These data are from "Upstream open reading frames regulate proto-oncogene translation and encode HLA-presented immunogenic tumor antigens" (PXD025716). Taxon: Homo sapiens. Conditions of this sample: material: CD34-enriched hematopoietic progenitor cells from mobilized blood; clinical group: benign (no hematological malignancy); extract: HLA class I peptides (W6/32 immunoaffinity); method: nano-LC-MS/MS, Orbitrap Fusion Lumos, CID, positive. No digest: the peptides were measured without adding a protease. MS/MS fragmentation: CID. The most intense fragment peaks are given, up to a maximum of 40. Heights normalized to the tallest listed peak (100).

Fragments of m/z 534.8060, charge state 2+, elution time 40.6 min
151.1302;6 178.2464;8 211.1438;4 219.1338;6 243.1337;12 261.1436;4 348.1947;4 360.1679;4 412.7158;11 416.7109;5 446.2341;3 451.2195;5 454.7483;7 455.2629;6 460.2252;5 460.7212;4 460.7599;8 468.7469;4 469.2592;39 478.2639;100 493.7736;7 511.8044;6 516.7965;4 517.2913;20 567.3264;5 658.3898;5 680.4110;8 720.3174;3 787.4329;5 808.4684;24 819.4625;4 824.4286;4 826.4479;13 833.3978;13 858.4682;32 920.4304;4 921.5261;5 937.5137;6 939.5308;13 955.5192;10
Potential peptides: {"LPAERIQEI": "99%"}
Mods: none
Share of listed intensity explained: 58%
Bond coverage: 8 of 8
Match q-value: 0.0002
Observed mass: 1067.597 Da
Residues whose order the peaks leave open: none
Peaks accounted for: 478.2639 y8 2+, 469.2592 b8 2+, 858.4682 y7, 808.4684 b7, 243.1337 y2-H2O, 955.5192 y8, 680.4110 b6, 937.5137 b8, 787.4329 y6, 658.3898 y5, 567.3264 b5, 261.1436 y2, 211.1438 b2